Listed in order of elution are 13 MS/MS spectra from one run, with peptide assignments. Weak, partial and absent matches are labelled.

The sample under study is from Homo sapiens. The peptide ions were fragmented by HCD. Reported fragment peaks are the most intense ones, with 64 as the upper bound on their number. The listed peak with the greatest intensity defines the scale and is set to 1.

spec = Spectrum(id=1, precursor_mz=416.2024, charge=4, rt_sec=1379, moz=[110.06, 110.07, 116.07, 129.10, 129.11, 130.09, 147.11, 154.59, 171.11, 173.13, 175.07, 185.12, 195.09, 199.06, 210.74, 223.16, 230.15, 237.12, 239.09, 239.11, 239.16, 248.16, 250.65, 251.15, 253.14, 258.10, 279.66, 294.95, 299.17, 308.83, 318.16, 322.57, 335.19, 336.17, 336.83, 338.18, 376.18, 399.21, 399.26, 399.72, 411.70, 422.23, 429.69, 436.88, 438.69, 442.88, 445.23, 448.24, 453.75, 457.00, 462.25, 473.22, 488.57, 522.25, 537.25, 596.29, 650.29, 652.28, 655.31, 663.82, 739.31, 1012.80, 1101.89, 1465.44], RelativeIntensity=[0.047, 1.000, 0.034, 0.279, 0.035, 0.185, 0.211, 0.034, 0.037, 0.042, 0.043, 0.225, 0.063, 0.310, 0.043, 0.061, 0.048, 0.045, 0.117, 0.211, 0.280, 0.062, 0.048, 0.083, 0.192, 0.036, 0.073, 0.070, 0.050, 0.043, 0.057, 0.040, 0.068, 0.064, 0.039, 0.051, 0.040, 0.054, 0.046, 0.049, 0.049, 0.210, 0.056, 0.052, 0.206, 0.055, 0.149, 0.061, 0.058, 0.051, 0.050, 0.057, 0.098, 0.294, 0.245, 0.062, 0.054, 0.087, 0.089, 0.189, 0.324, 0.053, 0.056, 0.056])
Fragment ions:
- 110.07: imm(H)
- 739.31: y7
- 522.25: y14^3
- 129.10: y1-H2O
- 537.25: y5
- 239.11: int(TH)
- 147.11: y1
- 422.23: y4
- 438.69: y8^2
- 663.82: y12^2
- 130.09: y1-NH3
- 445.23: a4
- 488.57: y13^3
- 655.31: b12-H2O^2
- 652.28: y6
- 251.15: int(HL)
- 335.19: y3
- 336.17: b3
- 248.16: y2
- 223.16: int(HL-CO)
- 318.16: b3-H2O
- 473.22: b4
- 429.69: y8-H2O^2
- 442.88: y12^3
- 338.18: int(HLS)
- 462.25: b8^2
- 411.70: precursor-H2O^4
- 230.15: y2-H2O
- 237.12: b4^2
- 175.07: int(SS)
- 171.11: a2
- 116.07: y2-NH3^2
Top candidate: PTHHLSLHSDDSSTK (0.99)
Formula: C69H108N22O26; Error: -0.0 ppm; Protein: Cerebral cavernous malformations 2 protein (CCM2, Q9BSQ5)

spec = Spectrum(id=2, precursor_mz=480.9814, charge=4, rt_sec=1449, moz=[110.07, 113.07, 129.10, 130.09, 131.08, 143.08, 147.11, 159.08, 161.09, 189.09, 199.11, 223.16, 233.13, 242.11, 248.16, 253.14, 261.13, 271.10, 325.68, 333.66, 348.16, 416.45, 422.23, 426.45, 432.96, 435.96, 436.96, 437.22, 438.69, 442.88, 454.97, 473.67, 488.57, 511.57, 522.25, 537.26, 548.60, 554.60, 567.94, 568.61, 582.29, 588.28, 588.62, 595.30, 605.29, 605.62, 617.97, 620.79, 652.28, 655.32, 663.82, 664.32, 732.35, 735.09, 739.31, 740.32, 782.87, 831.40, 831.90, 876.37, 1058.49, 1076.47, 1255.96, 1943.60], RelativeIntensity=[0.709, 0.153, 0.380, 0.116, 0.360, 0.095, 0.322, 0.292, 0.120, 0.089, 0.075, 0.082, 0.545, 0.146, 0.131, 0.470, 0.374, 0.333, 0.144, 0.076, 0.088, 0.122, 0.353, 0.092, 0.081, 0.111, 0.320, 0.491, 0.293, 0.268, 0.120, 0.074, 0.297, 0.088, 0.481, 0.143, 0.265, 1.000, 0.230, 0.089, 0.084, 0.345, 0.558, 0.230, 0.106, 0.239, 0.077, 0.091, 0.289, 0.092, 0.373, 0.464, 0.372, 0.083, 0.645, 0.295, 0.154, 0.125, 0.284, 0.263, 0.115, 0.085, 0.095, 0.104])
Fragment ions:
- 554.60: y15^3
- 110.07: imm(H)
- 739.31: y7
- 588.62: y16^3 13C
- 437.22: int(TPTH)
- 522.25: y14^3
- 664.32: y12^2 13C
- 129.10: y1-H2O
- 663.82: y12^2
- 732.35: b7
- 131.08: a2
- 422.23: y4
- 588.28: y16^3
- 147.11: y1
- 488.57: y13^3
- 438.69: y8^2
- 159.08: b2
- 652.28: y6
- 442.88: y12^3
- 876.37: y8
- 595.30: y11^2
- 782.87: y14^2
- 242.11: b3-H2O
- 537.26: y5
- 248.16: y2
- 831.40: y15^2
- 161.09: int(ST-CO)
- 130.09: y1-NH3
- 1058.49: y10-H2O
- 189.09: int(ST)
- 1076.47: y10
- 199.11: int(TP)
Top candidate: ASTPTHHLSLHSDDSSTK (0.99)
Formula: C79H125N25O31; Error: -0.4 ppm; Protein: Cerebral cavernous malformations 2 protein (CCM2, Q9BSQ5)

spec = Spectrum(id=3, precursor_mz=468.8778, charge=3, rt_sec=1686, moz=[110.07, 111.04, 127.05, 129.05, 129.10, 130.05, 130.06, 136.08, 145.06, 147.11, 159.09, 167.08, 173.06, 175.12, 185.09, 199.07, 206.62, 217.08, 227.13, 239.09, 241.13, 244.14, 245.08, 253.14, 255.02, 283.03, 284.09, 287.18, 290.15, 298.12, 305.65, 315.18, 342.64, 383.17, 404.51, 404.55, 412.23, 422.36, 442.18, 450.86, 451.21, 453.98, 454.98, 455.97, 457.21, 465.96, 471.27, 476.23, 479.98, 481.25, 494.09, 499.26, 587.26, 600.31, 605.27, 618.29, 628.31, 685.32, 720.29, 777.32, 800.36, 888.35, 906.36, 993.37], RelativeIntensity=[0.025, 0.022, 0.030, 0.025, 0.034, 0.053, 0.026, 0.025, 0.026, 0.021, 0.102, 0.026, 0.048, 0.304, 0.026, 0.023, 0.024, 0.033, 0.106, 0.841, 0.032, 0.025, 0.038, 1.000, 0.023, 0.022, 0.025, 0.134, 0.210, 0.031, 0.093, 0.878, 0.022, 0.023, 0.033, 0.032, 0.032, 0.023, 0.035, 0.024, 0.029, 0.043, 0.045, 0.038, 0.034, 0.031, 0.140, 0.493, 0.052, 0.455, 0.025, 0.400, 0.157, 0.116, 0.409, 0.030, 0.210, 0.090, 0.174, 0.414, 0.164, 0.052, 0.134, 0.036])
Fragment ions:
- 315.18: b3
- 476.23: y3
- 481.25: b5-H2O
- 777.32: y6
- 605.27: y4
- 499.26: b5
- 175.12: y1
- 628.31: b6
- 290.15: y2
- 720.29: y5
- 800.36: b8
- 587.26: y4-H2O
- 471.27: a5
- 287.18: a3
- 906.36: y7
- 600.31: a6
- 159.09: imm(W)
- 305.65: b6-H2O^2
- 685.32: b7
- 888.35: y7-H2O
- 173.06: int(GD)
- 245.08: int(DE)
- 217.08: int(SE)
- 241.13: b5-H2O^2
- 412.23: b4
- 167.08: int(PS-H2O)
- 185.09: int(PS)
- 145.06: int(GD-CO)
- 244.14: b2
- 206.62: b4^2
- 199.07: int(SE-H2O)
Top candidate: RSAPSEGDEWDR (0.99)
Formula: C57H85N19O23; Error: +3.6 ppm; Protein: Cerebral cavernous malformations 2 protein (CCM2, Q9BSQ5)

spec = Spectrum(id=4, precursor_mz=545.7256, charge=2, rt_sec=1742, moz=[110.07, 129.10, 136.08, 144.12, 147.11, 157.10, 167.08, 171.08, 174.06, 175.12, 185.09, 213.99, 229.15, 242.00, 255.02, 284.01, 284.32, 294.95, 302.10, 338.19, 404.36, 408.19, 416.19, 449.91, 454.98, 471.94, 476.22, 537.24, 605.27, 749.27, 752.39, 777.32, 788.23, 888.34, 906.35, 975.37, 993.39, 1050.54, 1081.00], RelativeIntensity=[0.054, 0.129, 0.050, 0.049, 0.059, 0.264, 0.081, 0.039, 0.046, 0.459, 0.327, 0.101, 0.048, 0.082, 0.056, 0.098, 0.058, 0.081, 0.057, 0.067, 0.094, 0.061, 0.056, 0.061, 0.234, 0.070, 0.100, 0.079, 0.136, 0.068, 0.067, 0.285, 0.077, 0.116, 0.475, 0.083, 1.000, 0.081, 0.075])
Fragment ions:
- 993.39: y8
- 906.35: y7
- 175.12: y1
- 185.09: b2
- 777.32: y6
- 157.10: a2
- 605.27: y4
- 888.34: y7-H2O
- 476.22: y3
- 975.37: y8-H2O
- 167.08: b2-H2O
- 302.10: int(EGD)
Top candidate: PSEGDEWDR (0.99)
Formula: C45H63N13O19; Error: +0.3 ppm; Protein: Cerebral cavernous malformations 2 protein (CCM2, Q9BSQ5)

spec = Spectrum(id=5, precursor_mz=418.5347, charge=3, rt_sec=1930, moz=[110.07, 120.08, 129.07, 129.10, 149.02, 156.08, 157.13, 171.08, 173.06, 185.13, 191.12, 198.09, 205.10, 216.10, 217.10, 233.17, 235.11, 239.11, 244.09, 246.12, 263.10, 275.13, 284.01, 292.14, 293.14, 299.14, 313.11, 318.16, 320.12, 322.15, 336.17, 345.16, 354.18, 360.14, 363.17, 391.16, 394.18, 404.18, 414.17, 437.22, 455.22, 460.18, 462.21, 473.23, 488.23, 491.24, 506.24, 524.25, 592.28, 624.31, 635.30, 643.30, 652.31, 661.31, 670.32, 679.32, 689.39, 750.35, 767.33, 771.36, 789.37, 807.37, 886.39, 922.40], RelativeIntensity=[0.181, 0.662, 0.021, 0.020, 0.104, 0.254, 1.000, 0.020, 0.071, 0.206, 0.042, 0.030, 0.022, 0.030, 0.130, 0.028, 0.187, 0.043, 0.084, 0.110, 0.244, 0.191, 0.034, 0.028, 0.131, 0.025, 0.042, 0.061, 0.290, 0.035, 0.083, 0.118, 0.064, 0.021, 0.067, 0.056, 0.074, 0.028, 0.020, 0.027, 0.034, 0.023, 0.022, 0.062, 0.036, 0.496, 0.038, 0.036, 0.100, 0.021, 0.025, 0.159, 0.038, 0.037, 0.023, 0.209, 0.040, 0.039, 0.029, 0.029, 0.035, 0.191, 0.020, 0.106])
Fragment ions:
- 157.13: a2
- 120.08: imm(F)
- 491.24: y4
- 320.12: int(FDG)
- 156.08: y1
- 263.10: int(FD)
- 679.32: y6
- 185.13: b2
- 275.13: y2-H2O
- 807.37: y8
- 235.11: int(FD-CO)
- 110.07: imm(H)
- 293.14: y2
- 246.12: y4^2
- 922.40: y9
- 592.28: y5
- 244.09: int(DGA)
- 336.17: int(PTH)
- 394.18: y3
- 173.06: int(DG)
- 473.23: y4-H2O
- 318.16: int(PTH-H2O)
- 391.16: int(FDGA)
- 239.11: int(TH)
- 750.35: y7
- 661.31: y6-H2O
- 789.37: y8-H2O
- 216.10: int(GAS)
- 198.09: int(GAS-H2O)
- 437.22: int(TPTH)
- 129.07: int(GA)
Top candidate: AIFDGASTPTHH (0.99)
Formula: C55H80N16O18; Error: -1.1 ppm; Protein: Cerebral cavernous malformations 2 protein (CCM2, Q9BSQ5)

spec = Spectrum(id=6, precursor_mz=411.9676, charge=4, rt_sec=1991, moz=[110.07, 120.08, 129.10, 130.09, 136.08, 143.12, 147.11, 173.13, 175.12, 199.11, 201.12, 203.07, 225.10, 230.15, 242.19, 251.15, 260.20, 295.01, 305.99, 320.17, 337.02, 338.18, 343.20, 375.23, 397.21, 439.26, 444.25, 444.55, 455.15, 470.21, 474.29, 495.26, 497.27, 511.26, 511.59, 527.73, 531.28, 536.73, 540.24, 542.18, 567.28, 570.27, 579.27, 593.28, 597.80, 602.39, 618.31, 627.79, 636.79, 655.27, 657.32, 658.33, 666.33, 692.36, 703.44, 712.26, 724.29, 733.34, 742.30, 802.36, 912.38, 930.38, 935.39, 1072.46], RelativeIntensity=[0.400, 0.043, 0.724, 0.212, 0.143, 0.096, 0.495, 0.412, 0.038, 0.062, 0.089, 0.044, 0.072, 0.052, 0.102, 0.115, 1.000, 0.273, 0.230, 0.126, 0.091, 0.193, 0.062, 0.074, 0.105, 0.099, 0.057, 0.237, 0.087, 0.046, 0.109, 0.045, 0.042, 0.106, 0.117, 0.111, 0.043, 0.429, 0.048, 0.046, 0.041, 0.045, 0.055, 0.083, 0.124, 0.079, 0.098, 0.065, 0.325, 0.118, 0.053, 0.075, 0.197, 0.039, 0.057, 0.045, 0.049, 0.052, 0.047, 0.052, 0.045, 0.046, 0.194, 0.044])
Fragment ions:
- 260.20: y2
- 129.10: y1-H2O
- 147.11: y1
- 173.13: a2
- 110.07: imm(H)
- 444.55: y12^3
- 130.09: y1-NH3
- 666.33: y12^2
- 338.18: int(SLH)
- 320.17: int(SLH-H2O)
- 597.80: y11^2
- 511.59: y14^3 13C
- 251.15: int(LH)
- 474.29: y4
- 511.26: y14^3
- 242.19: y2-H2O
- 439.26: y8^2
- 201.12: b2
- 455.15: int(HSDD)
- 602.39: y5
- 375.23: y3
- 225.10: int(HS)
- 343.20: int(KVD)
- 444.25: int(TKVD)
- 703.44: y6
- 657.32: y12-H2O^2
- 230.15: int(TK)
- 203.07: int(SD)
Top candidate: LSLHSDDSSTKVDIK (0.99)
Formula: C69H117N19O27; Error: +2.8 ppm; Protein: Cerebral cavernous malformations 2 protein (CCM2, Q9BSQ5)

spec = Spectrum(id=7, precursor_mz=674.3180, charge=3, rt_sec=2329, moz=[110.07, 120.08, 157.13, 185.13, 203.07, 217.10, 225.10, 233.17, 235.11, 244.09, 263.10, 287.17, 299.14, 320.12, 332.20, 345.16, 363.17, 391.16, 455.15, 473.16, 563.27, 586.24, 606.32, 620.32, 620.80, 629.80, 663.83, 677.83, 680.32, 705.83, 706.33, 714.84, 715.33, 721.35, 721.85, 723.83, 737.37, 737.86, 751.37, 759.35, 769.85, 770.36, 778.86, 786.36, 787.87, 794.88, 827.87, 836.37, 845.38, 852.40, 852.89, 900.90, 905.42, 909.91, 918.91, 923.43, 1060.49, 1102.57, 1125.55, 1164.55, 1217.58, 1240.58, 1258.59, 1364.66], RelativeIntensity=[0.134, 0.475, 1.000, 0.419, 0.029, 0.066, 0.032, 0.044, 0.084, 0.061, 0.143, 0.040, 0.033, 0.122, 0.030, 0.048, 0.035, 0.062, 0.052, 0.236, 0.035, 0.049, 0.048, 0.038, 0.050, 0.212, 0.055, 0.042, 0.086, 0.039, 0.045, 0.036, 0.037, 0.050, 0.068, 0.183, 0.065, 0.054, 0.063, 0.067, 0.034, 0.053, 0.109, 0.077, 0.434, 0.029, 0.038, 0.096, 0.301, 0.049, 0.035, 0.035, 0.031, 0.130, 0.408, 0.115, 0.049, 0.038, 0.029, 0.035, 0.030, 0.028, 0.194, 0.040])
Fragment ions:
- 157.13: a2
- 120.08: imm(F)
- 787.87: y15^2
- 185.13: b2
- 918.91: y17^2
- 845.38: y16^2
- 473.16: y4
- 629.80: y11^2
- 1258.59: y11
- 723.83: y13^2
- 263.10: int(FD)
- 110.07: imm(H)
- 909.91: y17-H2O^2
- 320.12: int(FDG)
- 923.43: y8
- 778.86: y15-H2O^2
- 836.37: y16-H2O^2
- 680.32: y12^2
- 235.11: int(FD-CO)
- 786.36: y7
- 759.35: y14^2
- 391.16: int(FDGA)
- 244.09: int(DGA)
- 455.15: y4-H2O
- 1060.49: y9
- 715.33: y13-H2O^2 13C
- 714.84: y13-H2O^2
- 225.10: int(HS)
- 905.42: y8-H2O
- 1217.58: b12-H2O
- 332.20: b3
- 203.07: int(SD)
- 1240.58: y11-H2O
Top candidate: AIFDGASTPTHHLSLHSDD (0.99)
Formula: C87H129N25O31; Error: +1.7 ppm; Protein: Cerebral cavernous malformations 2 protein (CCM2, Q9BSQ5)

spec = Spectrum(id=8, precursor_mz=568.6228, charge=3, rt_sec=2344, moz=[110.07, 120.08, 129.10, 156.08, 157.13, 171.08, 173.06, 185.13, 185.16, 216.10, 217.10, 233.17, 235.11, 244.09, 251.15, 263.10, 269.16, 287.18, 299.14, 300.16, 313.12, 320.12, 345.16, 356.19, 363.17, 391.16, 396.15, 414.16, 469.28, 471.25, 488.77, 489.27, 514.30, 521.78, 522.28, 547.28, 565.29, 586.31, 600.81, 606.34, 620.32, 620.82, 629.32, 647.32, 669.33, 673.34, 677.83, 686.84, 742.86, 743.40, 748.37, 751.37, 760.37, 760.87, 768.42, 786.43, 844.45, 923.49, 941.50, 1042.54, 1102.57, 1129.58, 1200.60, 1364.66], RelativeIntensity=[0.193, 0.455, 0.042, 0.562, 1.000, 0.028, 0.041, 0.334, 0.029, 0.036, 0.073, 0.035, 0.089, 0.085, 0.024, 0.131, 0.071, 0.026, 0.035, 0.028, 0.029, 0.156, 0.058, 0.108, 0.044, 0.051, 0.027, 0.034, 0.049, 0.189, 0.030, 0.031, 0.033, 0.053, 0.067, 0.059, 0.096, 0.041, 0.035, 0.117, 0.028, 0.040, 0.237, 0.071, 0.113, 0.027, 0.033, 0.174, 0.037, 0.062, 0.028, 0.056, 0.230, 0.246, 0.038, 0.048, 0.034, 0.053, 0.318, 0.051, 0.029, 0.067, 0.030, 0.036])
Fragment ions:
- 157.13: a2
- 156.08: y1
- 120.08: imm(F)
- 185.13: b2
- 941.50: y8
- 760.87: y14^2 13C
- 629.32: y12^2
- 760.37: y14^2
- 110.07: imm(H)
- 471.25: y8^2
- 686.84: y13^2
- 320.12: int(FDG)
- 263.10: int(FD)
- 606.34: y5
- 356.19: y3
- 565.29: y10^2
- 235.11: int(FD-CO)
- 244.09: int(DGA)
- 269.16: y2
- 1129.58: y10
- 522.28: y9^2 13C
- 743.40: y6
- 751.37: y14-H2O^2
- 521.78: y9^2
- 923.49: y8-H2O
- 1042.54: y9
- 391.16: int(FDGA)
- 469.28: y4
- 586.31: int(PTHHL)
- 173.06: int(DG)
- 620.82: y12-H2O^2 13C
- 216.10: int(GAS)
- 600.81: y11^2
- 844.45: y7
- 677.83: y13-H2O^2
- 300.16: int(TPT)
- 620.32: y12-H2O^2
- 673.34: int(PTHHLS)
- 251.15: y2-H2O
Top candidate: AIFDGASTPTHHLSLH (0.99)
Formula: C76H114N22O23; Error: +2.3 ppm; Protein: Cerebral cavernous malformations 2 protein (CCM2, Q9BSQ5)

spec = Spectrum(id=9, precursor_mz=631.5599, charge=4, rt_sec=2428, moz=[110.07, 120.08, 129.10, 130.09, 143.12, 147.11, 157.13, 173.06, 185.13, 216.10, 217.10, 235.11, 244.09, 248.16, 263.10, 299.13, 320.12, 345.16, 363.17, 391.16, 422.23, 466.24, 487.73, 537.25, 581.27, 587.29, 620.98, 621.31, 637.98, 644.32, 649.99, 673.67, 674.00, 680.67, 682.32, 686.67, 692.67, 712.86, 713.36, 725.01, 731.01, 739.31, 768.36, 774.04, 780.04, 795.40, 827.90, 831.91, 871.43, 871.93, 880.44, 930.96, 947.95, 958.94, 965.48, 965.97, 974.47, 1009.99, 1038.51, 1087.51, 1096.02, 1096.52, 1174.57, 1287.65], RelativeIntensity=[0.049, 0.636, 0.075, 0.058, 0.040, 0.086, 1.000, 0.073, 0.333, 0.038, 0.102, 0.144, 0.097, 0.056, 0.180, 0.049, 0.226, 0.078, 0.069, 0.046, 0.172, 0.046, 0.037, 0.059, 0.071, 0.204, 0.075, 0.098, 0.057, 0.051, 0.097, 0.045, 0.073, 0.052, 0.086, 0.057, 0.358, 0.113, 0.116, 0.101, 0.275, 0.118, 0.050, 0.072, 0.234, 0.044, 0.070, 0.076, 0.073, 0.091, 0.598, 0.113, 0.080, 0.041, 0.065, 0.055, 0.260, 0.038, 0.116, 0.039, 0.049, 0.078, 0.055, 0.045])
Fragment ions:
- 157.13: a2
- 120.08: imm(F)
- 185.13: b2
- 320.12: int(FDG)
- 713.36: y13^2
- 621.31: y17^3
- 244.09: int(DGA)
- 871.93: y16-H2O^2
- 1096.52: y21^2
- 674.00: y19^3
- 965.97: y18-H2O^2
- 110.07: imm(H)
- 391.16: int(FDGA)
- 1087.51: y21-H2O^2
- 216.10: int(GAS)
Top candidate: AIFDGASTPTHHLSLHSDDSSTKV (0.60)

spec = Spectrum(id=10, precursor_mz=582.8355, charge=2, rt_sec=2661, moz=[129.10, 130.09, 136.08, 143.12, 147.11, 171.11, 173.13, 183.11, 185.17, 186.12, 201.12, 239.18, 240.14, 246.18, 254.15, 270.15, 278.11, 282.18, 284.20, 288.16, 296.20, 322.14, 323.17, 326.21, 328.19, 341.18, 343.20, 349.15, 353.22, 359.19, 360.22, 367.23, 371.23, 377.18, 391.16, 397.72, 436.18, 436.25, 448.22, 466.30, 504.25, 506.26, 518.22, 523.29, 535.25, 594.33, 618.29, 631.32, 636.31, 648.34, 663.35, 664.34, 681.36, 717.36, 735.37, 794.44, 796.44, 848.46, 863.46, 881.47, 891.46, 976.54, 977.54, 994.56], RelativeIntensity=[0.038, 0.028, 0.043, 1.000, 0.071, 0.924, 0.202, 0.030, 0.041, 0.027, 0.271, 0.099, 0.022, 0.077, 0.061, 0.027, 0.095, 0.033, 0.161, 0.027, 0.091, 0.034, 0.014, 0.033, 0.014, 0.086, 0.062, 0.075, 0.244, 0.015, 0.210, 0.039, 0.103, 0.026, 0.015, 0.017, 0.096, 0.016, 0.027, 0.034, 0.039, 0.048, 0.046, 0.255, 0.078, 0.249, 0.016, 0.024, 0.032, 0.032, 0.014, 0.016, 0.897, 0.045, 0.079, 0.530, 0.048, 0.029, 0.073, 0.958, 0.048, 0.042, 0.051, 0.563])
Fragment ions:
- 143.12: a2
- 881.47: y8
- 171.11: b2
- 681.36: y6
- 994.56: y9
- 794.44: y7
- 201.12: int(LS)
- 523.29: y4
- 594.33: y5
- 353.22: b4-H2O
- 360.22: y3
- 173.13: int(LS-CO)
- 284.20: b3
- 371.23: b4
- 436.18: int(SAYN)
- 278.11: int(YN)
- 341.18: y6^2
- 246.18: y2
- 349.15: int(AYN)
- 863.46: y8-H2O
- 147.11: y1
- 343.20: y3-NH3
- 977.54: y9-H2O 13C
- 506.26: y4-NH3
- 136.08: imm(Y)
- 976.54: y9-H2O
- 129.10: y1-H2O
- 466.30: b5-H2O
- 322.14: int(SAY)
- 183.11: int(LS-H2O)
- 130.09: y1-NH3
- 288.16: int(SLS)
- 448.22: int(AYNV)
- 270.15: int(SLS-H2O)
- 377.18: int(YNV)
- 397.72: y7^2
- 359.19: int(SLSA)
- 663.35: y6-H2O
Top candidate: AVLSLSAYNVK (0.99)
Formula: C53H89N13O16; Error: +1.2 ppm; Protein: Cerebral cavernous malformations 2 protein (CCM2, Q9BSQ5)

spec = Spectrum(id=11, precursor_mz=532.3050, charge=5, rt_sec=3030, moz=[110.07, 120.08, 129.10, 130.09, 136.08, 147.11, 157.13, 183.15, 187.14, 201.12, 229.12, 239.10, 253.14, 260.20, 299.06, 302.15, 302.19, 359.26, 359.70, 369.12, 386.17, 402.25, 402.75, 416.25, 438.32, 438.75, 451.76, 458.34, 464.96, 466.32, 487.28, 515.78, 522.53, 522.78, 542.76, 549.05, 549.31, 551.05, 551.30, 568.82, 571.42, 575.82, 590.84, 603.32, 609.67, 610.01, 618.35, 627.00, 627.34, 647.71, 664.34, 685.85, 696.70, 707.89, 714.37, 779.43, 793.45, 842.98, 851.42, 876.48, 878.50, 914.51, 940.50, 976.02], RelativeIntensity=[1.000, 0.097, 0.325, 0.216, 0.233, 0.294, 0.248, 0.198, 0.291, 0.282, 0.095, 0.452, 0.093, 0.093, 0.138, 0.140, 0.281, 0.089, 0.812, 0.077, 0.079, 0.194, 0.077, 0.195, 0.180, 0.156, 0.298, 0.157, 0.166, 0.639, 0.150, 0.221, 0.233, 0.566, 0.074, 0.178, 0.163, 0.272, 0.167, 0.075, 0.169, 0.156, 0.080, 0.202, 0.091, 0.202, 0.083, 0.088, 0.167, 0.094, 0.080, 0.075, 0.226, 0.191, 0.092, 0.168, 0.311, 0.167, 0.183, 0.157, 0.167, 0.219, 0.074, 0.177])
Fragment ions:
- 110.07: imm(H)
- 359.70: b6^2
- 466.32: b4
- 129.10: y1-H2O
- 793.45: y14^2
- 451.76: b8^2
- 147.11: y1
- 201.12: int(DI-CO)
- 302.19: b5^2
- 136.08: imm(Y)
- 130.09: y1-NH3
- 603.32: b16^3
- 416.25: b7^2
- 438.32: a4
- 571.42: y5
- 842.98: y15^2
- 878.50: y16^2
- 627.34: b17^3 13C
- 458.34: y4
- 487.28: b9^2
- 120.08: b2-NH3^2
- 229.12: int(DI)
- 260.20: y2
- 609.67: y17^3
- 359.26: y3
- 627.00: b17^3
Top candidate: RVPIHDIAAVSYVRDDAAHLVVLK (0.99)
Formula: C120H197N35O33; Error: +2.7 ppm; Protein: Cerebral cavernous malformations 2 protein (CCM2, Q9BSQ5)

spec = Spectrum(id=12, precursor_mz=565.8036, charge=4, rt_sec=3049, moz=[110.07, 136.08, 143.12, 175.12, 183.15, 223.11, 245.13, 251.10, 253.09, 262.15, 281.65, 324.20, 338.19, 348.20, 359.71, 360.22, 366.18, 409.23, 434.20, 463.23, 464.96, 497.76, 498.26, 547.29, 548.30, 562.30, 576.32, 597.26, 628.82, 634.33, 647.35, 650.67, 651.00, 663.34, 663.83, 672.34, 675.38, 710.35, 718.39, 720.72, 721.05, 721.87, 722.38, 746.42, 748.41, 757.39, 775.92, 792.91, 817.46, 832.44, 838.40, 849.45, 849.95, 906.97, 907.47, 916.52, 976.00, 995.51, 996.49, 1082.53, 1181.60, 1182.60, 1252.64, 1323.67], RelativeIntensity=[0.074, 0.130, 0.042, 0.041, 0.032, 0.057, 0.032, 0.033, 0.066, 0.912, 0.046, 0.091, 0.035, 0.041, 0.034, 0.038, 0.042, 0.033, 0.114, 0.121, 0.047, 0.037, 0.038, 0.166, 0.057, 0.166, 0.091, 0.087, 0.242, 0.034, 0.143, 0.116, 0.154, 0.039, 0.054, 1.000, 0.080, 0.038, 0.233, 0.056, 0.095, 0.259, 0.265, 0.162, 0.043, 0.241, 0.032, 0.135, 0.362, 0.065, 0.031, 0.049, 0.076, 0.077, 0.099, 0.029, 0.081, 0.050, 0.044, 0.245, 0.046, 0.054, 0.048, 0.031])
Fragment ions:
- 817.46: b8
- 722.38: y13^2
- 562.30: b5
- 746.42: b7
- 651.00: y18^3
- 136.08: imm(Y)
- 463.23: int(PIHD)
- 907.47: y17^2
- 721.05: y20^3
- 976.00: y18^2
- 675.38: b6
- 849.95: y16^2
- 110.07: imm(H)
- 663.83: y12-H2O^2
- 995.51: y9
- 281.65: b5^2
- 498.26: y9^2
- 338.19: b6^2
- 409.23: b8^2
- 916.52: b9
Top candidate: VPIHDIAAVSYVRDDAAHLVV (0.90)
Formula: C102H162N28O30; Error: -7.0 ppm; Protein: Cerebral cavernous malformations 2 protein (CCM2, Q9BSQ5)

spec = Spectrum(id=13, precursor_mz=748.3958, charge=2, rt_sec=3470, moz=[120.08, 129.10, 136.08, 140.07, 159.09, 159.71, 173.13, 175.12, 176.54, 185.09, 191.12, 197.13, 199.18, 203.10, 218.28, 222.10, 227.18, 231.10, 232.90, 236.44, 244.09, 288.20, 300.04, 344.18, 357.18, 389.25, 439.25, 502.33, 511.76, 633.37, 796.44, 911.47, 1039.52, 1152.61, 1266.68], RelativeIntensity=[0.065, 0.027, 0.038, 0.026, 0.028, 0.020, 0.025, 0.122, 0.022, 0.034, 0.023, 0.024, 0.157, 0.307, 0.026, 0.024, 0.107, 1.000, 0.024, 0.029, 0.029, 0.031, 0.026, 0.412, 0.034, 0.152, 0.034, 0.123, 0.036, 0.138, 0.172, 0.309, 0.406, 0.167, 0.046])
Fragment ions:
- 231.10: b2
- 344.18: b3
- 1039.52: y8
- 911.47: y7
- 203.10: a2
- 796.44: y6
- 1152.61: y9
- 199.18: int(LL-CO)
- 389.25: y3
- 633.37: y5
- 502.33: y4
- 175.12: y1
- 227.18: int(LL)
- 136.08: imm(Y)
- 357.18: int(LQD)
- 439.25: b4-H2O
- 288.20: y2
- 244.09: int(QD)
Top candidate: TELLQDYMLTLR (0.99)
Formula: C66H110N16O21S; Error: +1.2 ppm; Protein: Cerebral cavernous malformations 2 protein (CCM2, Q9BSQ5)